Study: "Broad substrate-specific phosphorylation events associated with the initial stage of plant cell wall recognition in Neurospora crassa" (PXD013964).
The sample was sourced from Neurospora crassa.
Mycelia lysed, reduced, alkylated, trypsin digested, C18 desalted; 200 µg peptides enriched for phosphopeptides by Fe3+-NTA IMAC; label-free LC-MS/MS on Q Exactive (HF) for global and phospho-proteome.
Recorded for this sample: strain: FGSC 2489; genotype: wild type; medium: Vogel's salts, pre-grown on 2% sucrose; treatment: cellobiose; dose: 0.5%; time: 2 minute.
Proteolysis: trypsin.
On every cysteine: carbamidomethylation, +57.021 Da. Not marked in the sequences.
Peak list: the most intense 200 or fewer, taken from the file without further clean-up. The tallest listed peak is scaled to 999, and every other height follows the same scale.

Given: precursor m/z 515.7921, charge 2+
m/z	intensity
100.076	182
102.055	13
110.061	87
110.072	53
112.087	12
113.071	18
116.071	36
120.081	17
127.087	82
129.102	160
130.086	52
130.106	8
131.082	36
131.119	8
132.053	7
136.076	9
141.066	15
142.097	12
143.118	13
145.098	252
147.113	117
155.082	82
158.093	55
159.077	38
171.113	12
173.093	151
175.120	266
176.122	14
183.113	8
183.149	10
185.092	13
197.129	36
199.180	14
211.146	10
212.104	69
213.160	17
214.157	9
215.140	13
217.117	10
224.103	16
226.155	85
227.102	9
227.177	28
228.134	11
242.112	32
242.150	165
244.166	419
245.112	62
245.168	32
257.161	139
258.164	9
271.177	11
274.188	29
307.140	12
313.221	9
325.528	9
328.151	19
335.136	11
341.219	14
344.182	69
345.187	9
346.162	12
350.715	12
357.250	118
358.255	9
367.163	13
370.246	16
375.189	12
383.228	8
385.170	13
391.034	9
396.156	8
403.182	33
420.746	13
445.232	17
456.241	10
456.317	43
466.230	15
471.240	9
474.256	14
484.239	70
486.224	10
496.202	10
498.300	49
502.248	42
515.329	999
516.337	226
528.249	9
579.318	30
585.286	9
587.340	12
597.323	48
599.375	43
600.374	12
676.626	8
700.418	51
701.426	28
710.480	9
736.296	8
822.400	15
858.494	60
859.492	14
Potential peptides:
1. ATGTTE[Methyl]VLPK (90%)
Modified residues: methylation on E6 | Chemical formula: C45H79N11O16 | Mass error: -0.9 ppm | Intensity explained: 37% | Bond coverage: 7 of 9 | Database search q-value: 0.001 | Protein: 60S ribosomal protein L4-A (NCU03757, Q1K7B7) | Location: 16-25 | Taxon: Neurospora crassa | Precursor neutral mass: 1029.570 Da | Order not shown by the fragments: A1-T2, G3-T4
Assignments:
129.102 y1-H2O
130.086 y1-NH3
130.106 y1-H2O M+1
145.098 a2
147.113 y1
155.082 b2-H2O
173.093 b2
212.104 b3-H2O
226.155 y2-H2O
244.166 y2
245.168 y2 M+1
328.151 TTE[Methyl]-H2O internal
344.182 TE[Methyl]V internal
345.187 TE[Methyl]V internal M+1
346.162 TTE[Methyl] internal
350.715 y6 2+
357.250 y3
358.255 y3 M+1
403.182 GTTE[Methyl] internal
420.746 y8-H2O 2+
445.232 TTE[Methyl]V internal
456.317 y4
599.375 y5
600.374 y5 M+1
700.418 y6
701.426 y6 M+1
858.494 y8
859.492 y8 M+1